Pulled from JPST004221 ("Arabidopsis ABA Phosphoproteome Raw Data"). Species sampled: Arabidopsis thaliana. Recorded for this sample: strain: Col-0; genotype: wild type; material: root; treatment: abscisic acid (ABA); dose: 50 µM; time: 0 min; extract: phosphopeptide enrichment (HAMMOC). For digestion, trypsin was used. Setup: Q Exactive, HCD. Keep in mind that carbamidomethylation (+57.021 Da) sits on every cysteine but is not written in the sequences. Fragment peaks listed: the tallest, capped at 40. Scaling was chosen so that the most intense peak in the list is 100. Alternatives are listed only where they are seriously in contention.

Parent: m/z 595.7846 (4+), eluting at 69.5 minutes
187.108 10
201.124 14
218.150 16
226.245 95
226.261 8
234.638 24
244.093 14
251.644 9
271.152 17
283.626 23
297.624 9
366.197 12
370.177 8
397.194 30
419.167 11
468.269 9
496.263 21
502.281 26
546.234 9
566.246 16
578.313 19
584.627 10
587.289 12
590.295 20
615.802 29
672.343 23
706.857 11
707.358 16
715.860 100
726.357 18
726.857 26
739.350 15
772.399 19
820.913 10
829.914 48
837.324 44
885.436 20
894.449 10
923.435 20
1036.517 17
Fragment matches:
218.15 y2 +AK
578.31 y6
707.36 y7 +E
923.44 y9 +DT
1036.52 y10 +L
587.29 y11²⁺ +H
615.80 y12²⁺ +G
672.34 y13²⁺ +L
715.86 y14²⁺ +S
772.40 y15²⁺ +L
829.91 y16²⁺ +D
271.15 b2 +RN
297.62 b5²⁺ +S(+79.97)GV
837.32 b7 +QD
419.17 b7²⁺
201.12 y2-NH3
706.86 y14-H2O²⁺
820.91 y16-H2O²⁺
885.44 y17-NH3²⁺
397.19 b4-H3PO4
496.26 b5-H3PO4
739.35 b7-H3PO4
370.18 b7-H3PO4²⁺
187.11 SV internal
244.09 QD internal
Shortlist:
1. RNS(+79.97)GVQDLSLGHLDTESSSVAK [0.99]
Mods: phosphorylation on S3
Calculated monoisotopic mass: 2379.1067 Da
Bond coverage: 13 of 21
Order not fixed by the main ion series: R1-N2, S3-V5, D14-T15, S17-V20, A21-K22